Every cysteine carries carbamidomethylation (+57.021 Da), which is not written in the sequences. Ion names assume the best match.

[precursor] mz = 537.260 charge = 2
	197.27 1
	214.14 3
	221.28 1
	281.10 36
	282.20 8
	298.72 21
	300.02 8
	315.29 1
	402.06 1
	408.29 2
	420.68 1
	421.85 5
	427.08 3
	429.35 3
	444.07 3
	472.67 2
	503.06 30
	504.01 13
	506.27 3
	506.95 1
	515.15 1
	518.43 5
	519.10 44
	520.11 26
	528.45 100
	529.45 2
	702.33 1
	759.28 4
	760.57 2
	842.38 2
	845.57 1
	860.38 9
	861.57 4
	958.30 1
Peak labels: y_3 408.29, y_6 759.28, y_7 860.38, b_2 214.14, y_7-H2O 842.38, y_7-H2O^2 421.85, precursor-H2O^2 528.45, y_7 13C 861.57
Sequence: VNTGYMFNK (confidence 0.98)
Backbone bonds with an ion: 3 of 8
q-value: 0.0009
Source protein: Carbohydrate-binding module family 13 protein (M408DRAFT_329827, A0A0C3ATL2)
Protein positions: 152-160
Taxon: Serendipita vermifera
Observed mass: 1072.505 Da
Residues the ladder does not order: V1-N2, G4-M6, F7-K9

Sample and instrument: In terms of species, the sample is from Serendipita vermifera MAFF 305830. The sample: method: 2D LC-MS/MS, LTQ Orbitrap. Proteins were proteolysed with trypsin. MS2 resolution: low (0.5 m/z tolerance).